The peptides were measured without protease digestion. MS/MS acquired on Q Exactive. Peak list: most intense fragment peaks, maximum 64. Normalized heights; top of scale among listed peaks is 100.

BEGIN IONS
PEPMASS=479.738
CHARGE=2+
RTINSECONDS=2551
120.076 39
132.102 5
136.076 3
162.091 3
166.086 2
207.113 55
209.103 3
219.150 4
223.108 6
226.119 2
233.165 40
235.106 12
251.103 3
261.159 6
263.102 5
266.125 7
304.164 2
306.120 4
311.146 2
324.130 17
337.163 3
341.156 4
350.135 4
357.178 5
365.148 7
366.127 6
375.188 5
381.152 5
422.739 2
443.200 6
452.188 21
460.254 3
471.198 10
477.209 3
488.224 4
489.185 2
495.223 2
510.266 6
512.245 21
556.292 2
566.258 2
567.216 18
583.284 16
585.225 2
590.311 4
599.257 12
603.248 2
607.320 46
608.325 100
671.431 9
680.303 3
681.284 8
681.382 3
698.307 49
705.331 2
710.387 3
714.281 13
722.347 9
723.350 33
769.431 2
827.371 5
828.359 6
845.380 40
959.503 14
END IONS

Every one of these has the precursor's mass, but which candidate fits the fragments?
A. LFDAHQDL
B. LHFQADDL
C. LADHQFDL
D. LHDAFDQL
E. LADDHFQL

Option A.

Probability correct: 0.99
Fragment ions:
132.10	y1
375.19	y3
512.25	y4
583.28	y5
698.31	y6
845.38	y7
261.16	b2
827.37	b7
357.18	y3-H2O
495.22	y4-NH3
566.26	y5-NH3
680.30	y6-H2O
681.28	y6-NH3
828.36	y7-NH3
233.17	a2
324.13	int(DAH)
337.16	int(AHQ)
381.15	int(HQD)
452.19	int(DAHQ)
471.20	int(FDAH)
Likely interfering peptide: SFDPSRTF/2 at m/z 478.73, with y1 166.09, b2 235.11, b3 350.14, y4 510.27, y5 607.32, y6 722.35